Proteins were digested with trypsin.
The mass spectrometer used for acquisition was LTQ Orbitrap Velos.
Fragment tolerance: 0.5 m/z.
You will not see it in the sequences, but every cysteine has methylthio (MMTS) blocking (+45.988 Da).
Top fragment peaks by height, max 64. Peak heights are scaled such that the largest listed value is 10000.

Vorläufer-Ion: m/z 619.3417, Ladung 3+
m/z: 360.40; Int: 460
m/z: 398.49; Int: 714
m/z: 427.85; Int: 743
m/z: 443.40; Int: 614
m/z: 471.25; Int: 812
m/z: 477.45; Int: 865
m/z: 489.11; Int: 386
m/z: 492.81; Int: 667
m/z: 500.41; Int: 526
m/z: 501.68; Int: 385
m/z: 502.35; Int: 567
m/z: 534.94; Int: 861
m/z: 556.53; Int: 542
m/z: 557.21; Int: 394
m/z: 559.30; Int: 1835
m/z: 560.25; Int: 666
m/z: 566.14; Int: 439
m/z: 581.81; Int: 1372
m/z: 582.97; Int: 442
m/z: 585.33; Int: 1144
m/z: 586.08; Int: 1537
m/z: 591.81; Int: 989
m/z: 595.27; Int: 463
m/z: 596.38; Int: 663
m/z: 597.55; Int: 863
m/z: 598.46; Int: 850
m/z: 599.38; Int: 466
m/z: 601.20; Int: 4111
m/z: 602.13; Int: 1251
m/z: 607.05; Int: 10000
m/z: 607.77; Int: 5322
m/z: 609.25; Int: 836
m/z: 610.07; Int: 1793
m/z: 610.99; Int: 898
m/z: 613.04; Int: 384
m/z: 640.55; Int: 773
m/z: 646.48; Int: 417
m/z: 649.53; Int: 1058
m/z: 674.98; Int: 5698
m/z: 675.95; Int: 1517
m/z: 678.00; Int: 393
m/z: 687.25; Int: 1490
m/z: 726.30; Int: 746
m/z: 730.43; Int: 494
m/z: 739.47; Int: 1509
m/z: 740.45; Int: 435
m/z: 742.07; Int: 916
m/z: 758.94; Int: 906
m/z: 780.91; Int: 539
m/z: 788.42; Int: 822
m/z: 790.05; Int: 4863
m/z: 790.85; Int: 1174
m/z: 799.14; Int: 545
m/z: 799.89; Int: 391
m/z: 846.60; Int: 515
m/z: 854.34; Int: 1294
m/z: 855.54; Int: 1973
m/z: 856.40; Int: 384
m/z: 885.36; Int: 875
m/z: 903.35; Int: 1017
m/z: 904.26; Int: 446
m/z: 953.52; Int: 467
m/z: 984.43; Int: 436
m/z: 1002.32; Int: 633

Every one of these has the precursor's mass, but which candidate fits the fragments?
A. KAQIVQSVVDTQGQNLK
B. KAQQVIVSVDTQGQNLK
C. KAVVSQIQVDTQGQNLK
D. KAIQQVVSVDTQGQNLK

Select C (KAVVSQIQVDTQGQNLK).

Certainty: firm, 99%
Annotation: b15-H2O++ at 790.05; b16++ or y16-H2O++ at 855.54; y5 at 559.30; y6 at 687.25; b8 at 854.34; b11++ or a6 at 585.33; b12++ at 649.53; y8 at 903.35; b14++ at 742.07; b9++ at 477.45; b10++ at 534.94; y7 at 788.42; b7 at 726.30; b8++ at 427.85; y5 isotope at 560.25; y9 at 1002.32; b9 at 953.52; b6-H2O at 595.27; y8 isotope at 904.26; y9++ at 501.68